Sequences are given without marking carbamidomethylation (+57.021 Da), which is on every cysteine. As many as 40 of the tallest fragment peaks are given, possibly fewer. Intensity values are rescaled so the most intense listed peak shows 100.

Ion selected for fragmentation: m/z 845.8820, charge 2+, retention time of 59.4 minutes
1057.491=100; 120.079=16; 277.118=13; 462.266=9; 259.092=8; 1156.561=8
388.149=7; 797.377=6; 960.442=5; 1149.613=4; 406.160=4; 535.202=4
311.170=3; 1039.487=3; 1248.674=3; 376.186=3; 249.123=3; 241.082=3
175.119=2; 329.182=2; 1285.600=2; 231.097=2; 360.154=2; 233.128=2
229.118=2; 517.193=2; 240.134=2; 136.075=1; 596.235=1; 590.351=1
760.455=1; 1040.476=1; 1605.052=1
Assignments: y1 175.119, y4 462.266, y7 797.377, y8 960.442, y9 1057.491, y10 1156.561, y11 1285.600, b2 259.092, b3 406.160, b4 535.202, y9-H2O 1039.487, b2-H2O 241.082, b3-H2O 388.149, b4-H2O 517.193, a2 231.097, int(EV) 229.118, int(EF-CO) 249.123, int(EF) 277.118, int(FEV) 376.186, int(PYGYD) 596.235, Imm-F 120.079, Imm-Y 136.075
Top hit: EEFEVPYGYDSISR
Chance of being right: 99%
Modifications: none
Formula: C76H107N17O27
Calculated monoisotopic mass: 1689.7522 Da
Bond coverage: 8 of 13
Measured neutral mass: 1689.749 Da
Residues whose order the peaks leave open: G8-D10, S11-S13
Likely interfering peptide: GLSAIVTGGSSGLGLATTK [z=2] - b4 329.182, y6 590.351, y8 760.455, y13 1149.613, y14 1248.674

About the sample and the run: The sample is from Schistosoma mansoni. Sample conditions: material: esophageal fragment of adult worm; time: adult, 45 days after mouse infection. Digestion: trypsin. Spectra from Q Exactive HF.